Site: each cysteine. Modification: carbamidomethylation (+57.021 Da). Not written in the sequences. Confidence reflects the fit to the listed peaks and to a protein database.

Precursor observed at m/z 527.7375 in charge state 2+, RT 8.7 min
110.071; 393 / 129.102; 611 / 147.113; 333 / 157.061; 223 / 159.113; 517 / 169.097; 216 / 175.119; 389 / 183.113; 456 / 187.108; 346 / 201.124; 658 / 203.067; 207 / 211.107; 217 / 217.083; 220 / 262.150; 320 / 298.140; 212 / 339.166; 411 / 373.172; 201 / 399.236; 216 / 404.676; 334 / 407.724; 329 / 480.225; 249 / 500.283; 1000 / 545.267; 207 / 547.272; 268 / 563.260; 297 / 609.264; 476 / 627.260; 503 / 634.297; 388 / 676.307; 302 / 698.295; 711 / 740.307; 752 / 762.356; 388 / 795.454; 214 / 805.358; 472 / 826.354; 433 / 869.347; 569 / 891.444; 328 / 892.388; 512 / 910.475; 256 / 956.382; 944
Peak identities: {"175.119": "y1+", "262.150": "y2+", "627.260": "y5+", "698.295": "y6+", "826.354": "y7+", "563.260": "y5-CH4SO+", "634.297": "y6-CH4SO+", "762.356": "y7-CH4SO+", "404.676": "y7-H2O++", "211.107": "b2-H2O+", "339.166": "b3-H2O+", "201.124": "a2+"}
Putative IDs: {"EVQASM[+15.9949]MSR": "55%", "EVQASMM[+15.9949]SR": "45%"}
From protein: Cytoskeleton-associated protein 4 (Ckap4, Q8BMK4)
Position in protein: 275-283

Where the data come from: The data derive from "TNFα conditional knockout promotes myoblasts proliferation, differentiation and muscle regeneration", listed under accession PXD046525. The sample was obtained from Mus musculus. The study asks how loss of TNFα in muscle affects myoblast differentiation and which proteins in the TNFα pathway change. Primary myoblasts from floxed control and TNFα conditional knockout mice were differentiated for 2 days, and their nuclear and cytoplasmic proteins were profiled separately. The protein sample was treated with trypsin for digestion. MS/MS on Orbitrap Exploris 480, fragmentation by HCD.